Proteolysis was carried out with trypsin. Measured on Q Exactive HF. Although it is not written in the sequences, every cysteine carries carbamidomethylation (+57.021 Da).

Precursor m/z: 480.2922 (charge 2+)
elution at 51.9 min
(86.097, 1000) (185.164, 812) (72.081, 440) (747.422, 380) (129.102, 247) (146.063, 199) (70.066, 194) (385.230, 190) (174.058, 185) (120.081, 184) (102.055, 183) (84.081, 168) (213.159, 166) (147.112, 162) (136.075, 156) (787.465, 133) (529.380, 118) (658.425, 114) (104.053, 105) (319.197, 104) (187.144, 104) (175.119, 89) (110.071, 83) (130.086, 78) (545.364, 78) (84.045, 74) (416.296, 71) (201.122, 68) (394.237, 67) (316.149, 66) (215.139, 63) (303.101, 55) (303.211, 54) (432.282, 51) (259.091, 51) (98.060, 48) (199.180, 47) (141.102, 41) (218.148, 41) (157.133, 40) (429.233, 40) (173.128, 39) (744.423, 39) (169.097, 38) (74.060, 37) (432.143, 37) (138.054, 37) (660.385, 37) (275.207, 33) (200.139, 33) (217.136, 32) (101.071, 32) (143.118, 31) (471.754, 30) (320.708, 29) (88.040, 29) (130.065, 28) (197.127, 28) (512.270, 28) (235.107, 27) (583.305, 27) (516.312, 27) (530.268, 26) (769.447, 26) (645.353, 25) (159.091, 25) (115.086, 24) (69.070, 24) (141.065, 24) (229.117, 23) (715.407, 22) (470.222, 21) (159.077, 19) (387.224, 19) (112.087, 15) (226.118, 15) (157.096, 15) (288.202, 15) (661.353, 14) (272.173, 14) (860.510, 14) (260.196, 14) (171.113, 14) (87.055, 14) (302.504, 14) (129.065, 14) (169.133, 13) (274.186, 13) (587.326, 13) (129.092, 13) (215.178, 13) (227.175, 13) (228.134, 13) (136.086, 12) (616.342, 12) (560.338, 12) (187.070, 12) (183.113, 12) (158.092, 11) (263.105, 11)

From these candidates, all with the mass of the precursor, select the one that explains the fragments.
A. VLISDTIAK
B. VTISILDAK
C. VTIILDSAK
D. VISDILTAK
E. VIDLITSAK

It's D: VISDILTAK. Totals of matched b and y ions: 6 for A, 4 for B, 4 for C, 9 for D and 5 for E.

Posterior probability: 0.99
Fragment matches:
| m/z | ion |
|---|---|
| 147.11 | y(1) |
| 218.15 | y(2) |
| 319.20 | y(3) |
| 432.28 | y(4) |
| 545.36 | y(5) |
| 660.39 | y(6) |
| 747.42 | y(7) |
| 860.51 | y(8) |
| 213.16 | b(2) |
| 129.10 | y(1)-18 |
| 130.09 | y(1)-17 |
| 200.14 | y(2)-18 |
| 201.12 | y(2)-17 |
| 185.16 | a(2) |
| 187.14 | internal LT-28 |
| 197.13 | internal LT-18 |
| 199.18 | internal IL-28 |
| 215.14 | internal LT |
| 227.18 | internal IL |
| 229.12 | internal DI |
| 316.15 | internal ISD |
| 429.23 | internal ISDI |
| 72.08 | immonium V |
| 74.06 | immonium T |
| 84.08 | immonium K-17 |
| 86.10 | immonium L/I |
| 88.04 | immonium D |